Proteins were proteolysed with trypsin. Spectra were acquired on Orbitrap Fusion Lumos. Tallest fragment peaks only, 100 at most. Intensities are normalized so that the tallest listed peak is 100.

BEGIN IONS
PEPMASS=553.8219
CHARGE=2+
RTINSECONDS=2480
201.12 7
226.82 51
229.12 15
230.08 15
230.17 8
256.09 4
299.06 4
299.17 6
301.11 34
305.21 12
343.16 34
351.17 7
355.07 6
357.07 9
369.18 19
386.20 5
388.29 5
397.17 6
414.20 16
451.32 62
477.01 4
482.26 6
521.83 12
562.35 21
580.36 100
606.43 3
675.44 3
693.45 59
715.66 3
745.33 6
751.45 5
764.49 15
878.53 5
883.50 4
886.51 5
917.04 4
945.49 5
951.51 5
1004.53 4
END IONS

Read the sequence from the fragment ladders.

Neutral mass 1105.629 Da (precursor m/z 553.8219, 2+).

y ions in order from the C-terminus, measured from water plus a proton (19.018):
y1 451.32: +432.30 = K(+304.21)
y2 580.36: +129.04 = E
y3 693.45: +113.09 = L/I
y4 764.49: +71.04 = A
y5 878.53: +114.04 = N
Gap between the last y ion and the whole peptide (MH+): 228.11 = maybe D + L/I, or E + V, or M + P; order not shown

b-ion ladder, read starting at the N-terminus, from a single proton (1.007):
b2 229.12: +228.11 = maybe D + L/I, or E + V, or M + P; order not shown
b3 343.16: +114.04 = N
b4 414.20: +71.04 = A
What remains between the final b ion and the whole peptide (MH+, less water)? 674.43 = a gap, not read here

These singly charged ions give only part of the sequence: {228.11}NALEK(tmtpro). Read L as L or I.

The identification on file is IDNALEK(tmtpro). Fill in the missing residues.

ID weighs 228.111, for the gap of 228.11.
The whole peptide comes to 1105.630 Da, against 1105.629 measured.

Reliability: 99%
Labelled peaks: 451.32 y1, 580.36 y2, 693.45 y3, 764.49 y4, 878.53 y5, 229.12 b2, 343.16 b3, 414.20 b4, 562.35 y2-H2O, 675.44 y3-H2O, 397.17 b4-NH3, 201.12 a2, 386.20 a4, 230.08 DN internal, 299.17 NAL internal, 301.11 DNA internal, 305.21 whole tag